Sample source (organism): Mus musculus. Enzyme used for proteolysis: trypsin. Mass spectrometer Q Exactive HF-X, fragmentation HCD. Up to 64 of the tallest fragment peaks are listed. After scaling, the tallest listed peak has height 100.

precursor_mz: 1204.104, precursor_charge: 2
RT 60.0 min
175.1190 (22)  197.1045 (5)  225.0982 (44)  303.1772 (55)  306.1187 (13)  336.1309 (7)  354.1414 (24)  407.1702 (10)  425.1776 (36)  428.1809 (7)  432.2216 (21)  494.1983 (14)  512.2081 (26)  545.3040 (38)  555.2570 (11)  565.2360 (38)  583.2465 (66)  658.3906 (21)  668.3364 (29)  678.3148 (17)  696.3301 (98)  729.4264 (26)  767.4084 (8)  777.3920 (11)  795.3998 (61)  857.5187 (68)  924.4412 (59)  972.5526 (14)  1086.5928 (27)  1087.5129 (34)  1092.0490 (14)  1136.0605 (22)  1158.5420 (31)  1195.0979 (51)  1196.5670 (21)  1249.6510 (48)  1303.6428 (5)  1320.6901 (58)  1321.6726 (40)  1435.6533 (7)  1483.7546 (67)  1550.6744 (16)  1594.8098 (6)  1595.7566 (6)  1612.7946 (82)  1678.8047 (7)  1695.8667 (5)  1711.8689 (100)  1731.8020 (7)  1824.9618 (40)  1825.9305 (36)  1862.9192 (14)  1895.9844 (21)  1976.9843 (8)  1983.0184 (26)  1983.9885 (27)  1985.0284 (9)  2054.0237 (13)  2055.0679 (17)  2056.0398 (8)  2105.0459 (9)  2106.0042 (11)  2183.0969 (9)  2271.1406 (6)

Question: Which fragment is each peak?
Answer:
ion	m/z
y1	175.1190
y2	303.1772
y3	432.2216
y4	545.3040
y5	658.3906
y6	729.4264
y7	857.5187
y8	972.5526
y9	1086.5928
y10	1249.6510
y11	1320.6901
y12	1483.7546
y13	1612.7946
y14	1711.8689
y15	1824.9618
y16	1895.9844
y17	1983.0184
y19	2183.0969
y19^2	1092.0490
b2	225.0982
b3	354.1414
b4	425.1776
b5	512.2081
b6	583.2465
b7	696.3301
b8	795.3998
b9	924.4412
b10	1087.5129
b11	1158.5420
b13	1435.6533
b14	1550.6744
y13-NH3	1595.7566
b3-H2O	336.1309
b4-H2O	407.1702
b5-H2O	494.1983
b6-H2O	565.2360
b7-H2O	678.3148
b8-H2O	777.3920
b16-H2O	1731.8020
a2	197.1045
a7	668.3364
a8	767.4084
precursor-H2O^2	1195.0979

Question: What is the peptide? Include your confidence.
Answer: HSEASAIVEYAYNDKAILEQR
Certainty: 90%

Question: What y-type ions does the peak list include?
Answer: y1, y2, y3, y4, y5, y6, y7, y8, y9, y10, y11, y12, y13, y14, y15, y16, y17 and y19.

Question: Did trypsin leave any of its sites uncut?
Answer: 1 altogether: after K15.

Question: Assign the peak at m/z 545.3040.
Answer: The m/z 545.3040 peak is y4, meaning the last 4 residues (LEQR), charge 1+.

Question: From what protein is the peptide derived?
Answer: Pumilio homolog 3 (Pum3, Q8BKS9), residues 247 to 267 (not unique: other genes encoding it, 1).